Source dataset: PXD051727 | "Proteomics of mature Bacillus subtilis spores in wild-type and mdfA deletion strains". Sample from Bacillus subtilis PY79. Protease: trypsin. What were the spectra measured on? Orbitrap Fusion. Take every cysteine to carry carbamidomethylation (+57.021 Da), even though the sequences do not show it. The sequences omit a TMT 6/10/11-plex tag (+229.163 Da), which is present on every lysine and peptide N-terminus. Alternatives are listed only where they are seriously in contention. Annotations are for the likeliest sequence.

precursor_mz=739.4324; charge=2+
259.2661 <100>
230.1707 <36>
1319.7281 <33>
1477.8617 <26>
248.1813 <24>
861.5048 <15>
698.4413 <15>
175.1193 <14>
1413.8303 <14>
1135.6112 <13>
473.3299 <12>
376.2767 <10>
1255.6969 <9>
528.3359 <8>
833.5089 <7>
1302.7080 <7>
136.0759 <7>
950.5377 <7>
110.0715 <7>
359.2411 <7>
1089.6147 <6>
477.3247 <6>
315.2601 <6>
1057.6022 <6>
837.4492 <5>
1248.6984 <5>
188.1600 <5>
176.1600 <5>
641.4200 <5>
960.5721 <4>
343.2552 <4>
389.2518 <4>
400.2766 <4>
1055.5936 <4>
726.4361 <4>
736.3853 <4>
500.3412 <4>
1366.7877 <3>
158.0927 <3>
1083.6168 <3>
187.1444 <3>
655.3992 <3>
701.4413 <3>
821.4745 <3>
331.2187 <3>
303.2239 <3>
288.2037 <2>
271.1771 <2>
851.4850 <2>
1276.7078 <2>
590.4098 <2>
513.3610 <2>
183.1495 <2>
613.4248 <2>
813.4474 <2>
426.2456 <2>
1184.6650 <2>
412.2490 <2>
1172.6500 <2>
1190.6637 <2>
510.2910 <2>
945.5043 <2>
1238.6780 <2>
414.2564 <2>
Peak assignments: 175.12 (y1+ +R) | 288.20 (y2+ +I) | 389.25 (y3+ +T) | 837.45 (y7+) | 950.54 (y8+ +L) | 1135.61 (y10+ +GQ) | 343.26 (b1+ +L) | 400.28 (b2+ +G) | 528.34 (b3+ +Q) | 641.42 (b4+ +L) | 698.44 (b5+ +G) | 861.50 (b6+ +Y) | 960.57 (b7+ +V) | 1089.61 (b8+ +E) | 1190.66 (b9+ +T) | 158.09 (y1-NH3+) | 271.18 (y2-NH3+) | 1172.65 (b9-H2O+) | 315.26 (a1+) | 500.34 (a3+) | 613.42 (a4+) | 833.51 (a6+) | 1477.86 (p+) | 136.08 (immonium Y) | 230.17 (whole tag)
Top candidate: LGQLGYVETIR - 99%
PTMs: only the fixed ones | Molecular formula: C64[13C]4H113N16[15N]O19 | Theoretical neutral mass: 1476.8503 Da | Matched intensity: 40% | Bonds covered: 10 of 10 | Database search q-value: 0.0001 | Protein's organism: Bacillus subtilis | Neutral mass: 1476.850 Da